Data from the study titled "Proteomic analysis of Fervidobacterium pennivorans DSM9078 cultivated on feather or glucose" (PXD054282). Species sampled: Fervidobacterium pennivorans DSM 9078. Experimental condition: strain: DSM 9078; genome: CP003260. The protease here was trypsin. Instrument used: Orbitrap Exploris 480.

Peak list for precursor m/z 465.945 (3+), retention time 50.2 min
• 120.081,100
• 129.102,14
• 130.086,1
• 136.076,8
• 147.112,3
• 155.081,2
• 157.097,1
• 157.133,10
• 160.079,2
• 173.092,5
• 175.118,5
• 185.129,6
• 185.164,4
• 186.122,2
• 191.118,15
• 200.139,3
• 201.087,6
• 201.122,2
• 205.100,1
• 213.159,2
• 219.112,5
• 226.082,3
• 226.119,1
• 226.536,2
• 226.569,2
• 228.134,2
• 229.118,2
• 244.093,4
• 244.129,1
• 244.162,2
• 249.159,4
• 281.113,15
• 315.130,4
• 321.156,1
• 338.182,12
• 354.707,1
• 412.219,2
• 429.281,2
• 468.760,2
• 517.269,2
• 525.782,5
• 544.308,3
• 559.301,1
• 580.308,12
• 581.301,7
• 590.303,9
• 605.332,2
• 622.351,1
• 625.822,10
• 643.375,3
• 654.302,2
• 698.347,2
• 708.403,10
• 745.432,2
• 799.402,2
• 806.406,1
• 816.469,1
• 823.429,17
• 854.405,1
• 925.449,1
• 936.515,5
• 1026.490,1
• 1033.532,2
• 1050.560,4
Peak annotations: y1 (147.112), y2 (244.162), y4 (429.281), y5 (544.308), y6 (643.375), y1-H2O (129.102), y1-NH3 (130.086), b6-H2O (622.351)
Suggested sequence: QAIVVEIVDGKPK
Reliability: favoured